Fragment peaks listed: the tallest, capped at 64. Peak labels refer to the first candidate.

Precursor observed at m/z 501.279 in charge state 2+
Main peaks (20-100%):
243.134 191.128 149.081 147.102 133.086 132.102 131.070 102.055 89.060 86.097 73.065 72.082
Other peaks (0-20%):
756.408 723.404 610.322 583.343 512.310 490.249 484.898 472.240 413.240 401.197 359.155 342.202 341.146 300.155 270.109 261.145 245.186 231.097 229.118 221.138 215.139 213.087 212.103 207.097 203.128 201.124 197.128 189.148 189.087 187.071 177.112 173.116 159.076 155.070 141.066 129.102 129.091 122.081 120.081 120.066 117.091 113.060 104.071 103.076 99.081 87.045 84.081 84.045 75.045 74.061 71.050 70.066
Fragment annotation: 132.102 y1 +L, 261.145 y2 +E, 490.249 y5 +AGT, 243.134 b2 +LE, 342.202 b3 +V, 413.240 b4 +A, 512.310 b5 +V, 583.343 b6 +A, 472.240 y5-H2O, 723.404 b8-H2O, 215.139 a2, 300.155 int EVA, 359.155 int AGTE, 72.082 immonium V, 74.061 immonium T, 84.045 immonium E-H2O, 86.097 immonium L/I, 102.055 immonium E
Putative peptide: LEVAVAGTEL, 99%
Calculated monoisotopic mass: 1000.5441 Da | Backbone bonds with an ion: 7 of 9 | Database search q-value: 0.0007 | Taxon: Homo sapiens | Order not fixed by the main ion series: L1-E2, G7-T8

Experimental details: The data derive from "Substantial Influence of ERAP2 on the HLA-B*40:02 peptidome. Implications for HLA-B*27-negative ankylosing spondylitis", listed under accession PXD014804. The sample under study is from Homo sapiens. Conditions of this sample: strain: HMy2.C1R transfected with HLA-B*40:02; material: B lymphoblastoid cells; extract: HLA class I-bound peptides (W6/32 immunoaffinity, acid elution). Protease: none. Instrument used: Q Exactive. Fragmentation used: HCD.